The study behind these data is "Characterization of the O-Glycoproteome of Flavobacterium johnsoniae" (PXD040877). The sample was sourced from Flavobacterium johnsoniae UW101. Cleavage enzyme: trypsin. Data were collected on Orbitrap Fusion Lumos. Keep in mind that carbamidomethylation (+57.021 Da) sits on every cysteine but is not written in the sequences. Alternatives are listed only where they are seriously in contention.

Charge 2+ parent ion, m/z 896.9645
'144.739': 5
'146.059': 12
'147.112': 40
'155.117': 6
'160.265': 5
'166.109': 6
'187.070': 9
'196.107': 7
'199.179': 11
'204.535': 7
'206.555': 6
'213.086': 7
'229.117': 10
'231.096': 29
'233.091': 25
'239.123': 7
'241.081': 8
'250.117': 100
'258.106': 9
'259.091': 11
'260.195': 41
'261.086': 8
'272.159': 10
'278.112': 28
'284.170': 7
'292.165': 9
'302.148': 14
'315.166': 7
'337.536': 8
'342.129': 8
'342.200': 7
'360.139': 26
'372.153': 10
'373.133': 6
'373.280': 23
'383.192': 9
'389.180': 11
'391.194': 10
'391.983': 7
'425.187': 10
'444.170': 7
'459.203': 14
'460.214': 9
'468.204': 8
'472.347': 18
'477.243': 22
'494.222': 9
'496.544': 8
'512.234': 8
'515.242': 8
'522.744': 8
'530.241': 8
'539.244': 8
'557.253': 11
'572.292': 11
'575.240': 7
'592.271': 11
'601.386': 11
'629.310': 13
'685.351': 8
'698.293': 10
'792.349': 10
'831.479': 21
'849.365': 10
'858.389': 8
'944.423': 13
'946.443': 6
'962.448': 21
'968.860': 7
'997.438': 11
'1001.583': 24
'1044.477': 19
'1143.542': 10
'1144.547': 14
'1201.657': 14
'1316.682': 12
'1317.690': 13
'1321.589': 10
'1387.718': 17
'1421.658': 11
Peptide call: NYKADAEGITEEVIIK
Confidence: very strong
Mods: none | Formula: C79H129N19O28 | Mass error: -6.1 ppm | From protein: ATPase associated with various cellular activities, AAA_3 (Fjoh_1950, A5FII6) | Location: 299-314 | Taxon: Flavobacterium johnsoniae | Precursor neutral mass: 1791.914 Da | Order taken from the database: N1-Y2, A6-E7, T10-E11
Ions assigned:
ion	m/z
y1	147.112
int(AD)	187.070
int(TE-18)	213.086
int(EV)	229.117
int(TE)	231.096
int(EE-18)	241.081
a2	250.117
int(ADA)	258.106
int(EE)	259.091
y2	260.195
b2-17	261.086
int(GIT)	272.159
b2	278.112
int(YK)	292.165
int(KAD)	315.166
int(TEE-18)	342.129
int(EVI)	342.200
int(TEE)	360.139
int(DAEG)	373.133
y3	373.280
b3-17	389.180
b8(2+)	425.187
int(TEEV)	459.203
b4-17	460.214
y4	472.347
b4	477.243
b5-17	575.240
b5	592.271
y5	601.386
y13-18(2+)	685.351
b7	792.349
y7	831.479
b8	849.365
b9	962.448
y9	1001.583
y11	1201.657
y12	1316.682
y12 13C	1317.690
b12	1321.589
y13	1387.718